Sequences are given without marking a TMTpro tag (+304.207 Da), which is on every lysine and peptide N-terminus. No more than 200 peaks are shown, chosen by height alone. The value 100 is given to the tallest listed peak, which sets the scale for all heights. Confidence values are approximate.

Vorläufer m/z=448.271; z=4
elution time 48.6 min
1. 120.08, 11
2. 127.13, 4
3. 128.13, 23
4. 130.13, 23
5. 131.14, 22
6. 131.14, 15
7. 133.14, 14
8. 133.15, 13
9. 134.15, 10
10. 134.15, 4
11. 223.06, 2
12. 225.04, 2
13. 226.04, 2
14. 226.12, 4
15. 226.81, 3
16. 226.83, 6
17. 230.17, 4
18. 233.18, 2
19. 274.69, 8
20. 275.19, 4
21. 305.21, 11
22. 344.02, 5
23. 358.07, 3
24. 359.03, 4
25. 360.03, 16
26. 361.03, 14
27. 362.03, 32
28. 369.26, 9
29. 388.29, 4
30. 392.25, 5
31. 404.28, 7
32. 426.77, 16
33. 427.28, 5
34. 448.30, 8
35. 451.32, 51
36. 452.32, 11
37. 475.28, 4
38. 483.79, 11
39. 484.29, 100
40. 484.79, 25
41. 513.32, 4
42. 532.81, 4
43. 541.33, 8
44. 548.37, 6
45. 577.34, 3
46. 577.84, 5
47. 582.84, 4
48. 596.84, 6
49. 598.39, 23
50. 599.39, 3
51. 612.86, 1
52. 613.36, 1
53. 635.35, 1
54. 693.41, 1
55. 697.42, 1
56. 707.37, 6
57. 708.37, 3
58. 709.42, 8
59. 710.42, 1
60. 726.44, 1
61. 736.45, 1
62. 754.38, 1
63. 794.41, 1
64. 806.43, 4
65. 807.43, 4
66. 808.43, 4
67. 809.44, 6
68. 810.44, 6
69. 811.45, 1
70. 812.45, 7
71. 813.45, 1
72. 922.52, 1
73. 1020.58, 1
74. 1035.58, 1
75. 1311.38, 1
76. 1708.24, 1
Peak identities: 451.32 [y1 +K], 598.39 [y2 +F], 726.44 [y3 +Q], 369.26 [b1^2 +K], 426.77 [b2^2 +D], 484.29 [b3^2 +D], 532.81 [b4^2 +P], 596.84 [b5^2 +Q], 709.42 [y3-17], 475.28 [b3-18^2], 226.12 [internal PQ], 120.08 [imm. F], 305.21 [whole tag], 127.13 [reporter ion], 128.13 [reporter ion], 130.13 [reporter ion], 131.14 [reporter ion], 131.14 [reporter ion], 133.14 [reporter ion], 133.15 [reporter ion], 134.15 [reporter ion], 134.15 [reporter ion], 427.28 [b2^2 M+1], 452.32 [y1 M+1], 484.79 [b3^2 M+1], 599.39 [y2 M+1], 710.42 [y3-17 M+1]
Best candidate: KDDPQFK
Probability: 0.99
Close rivals: nothing close
PTMs: only the fixed ones | Formula: C63[13C]21H135N13[15N]6O22 | Theoretical neutral mass: 1789.0556 Da | Cleavages seen: 6 of 6 | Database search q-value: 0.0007 | Measured neutral mass: 1789.055 Da | Stretches of unproven order: none

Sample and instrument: The sample was digested using trypsin. Instrument = Orbitrap Fusion Lumos.